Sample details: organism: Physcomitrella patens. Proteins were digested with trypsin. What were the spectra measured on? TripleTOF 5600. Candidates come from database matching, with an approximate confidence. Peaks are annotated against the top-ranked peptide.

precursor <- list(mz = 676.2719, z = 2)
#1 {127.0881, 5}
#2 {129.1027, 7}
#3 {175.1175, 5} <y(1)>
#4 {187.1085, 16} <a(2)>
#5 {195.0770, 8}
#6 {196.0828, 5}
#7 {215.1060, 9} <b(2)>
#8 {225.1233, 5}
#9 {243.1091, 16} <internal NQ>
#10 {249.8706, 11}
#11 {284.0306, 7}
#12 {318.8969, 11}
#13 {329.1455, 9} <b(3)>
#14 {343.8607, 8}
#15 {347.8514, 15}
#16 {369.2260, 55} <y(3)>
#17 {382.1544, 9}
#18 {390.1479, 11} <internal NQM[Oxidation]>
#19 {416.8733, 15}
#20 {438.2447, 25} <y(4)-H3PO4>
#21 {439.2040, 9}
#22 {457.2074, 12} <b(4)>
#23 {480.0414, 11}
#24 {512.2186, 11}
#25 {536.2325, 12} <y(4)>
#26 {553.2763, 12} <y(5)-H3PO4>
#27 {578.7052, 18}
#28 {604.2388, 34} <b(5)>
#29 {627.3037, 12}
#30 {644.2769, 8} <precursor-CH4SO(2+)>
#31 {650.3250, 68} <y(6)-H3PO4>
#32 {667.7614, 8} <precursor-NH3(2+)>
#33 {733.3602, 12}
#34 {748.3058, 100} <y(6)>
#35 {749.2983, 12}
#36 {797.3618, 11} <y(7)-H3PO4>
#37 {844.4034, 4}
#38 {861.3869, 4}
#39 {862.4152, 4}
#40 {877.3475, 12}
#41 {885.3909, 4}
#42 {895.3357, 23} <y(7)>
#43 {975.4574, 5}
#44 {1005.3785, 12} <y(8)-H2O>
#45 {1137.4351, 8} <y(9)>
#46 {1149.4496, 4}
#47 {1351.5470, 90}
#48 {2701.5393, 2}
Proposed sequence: DVNQM[Oxidation]PDS[Phospho]PPR - 0.99
Monoisotopic mass: 1350.5275 Da
Precursor error: +1.3 ppm
Matched intensity: 59%
Cleavages seen: 7 of 10
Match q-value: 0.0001
Precursor neutral mass: 1350.529 Da
Order not fixed by the main ion series: D1-V2, P6-D7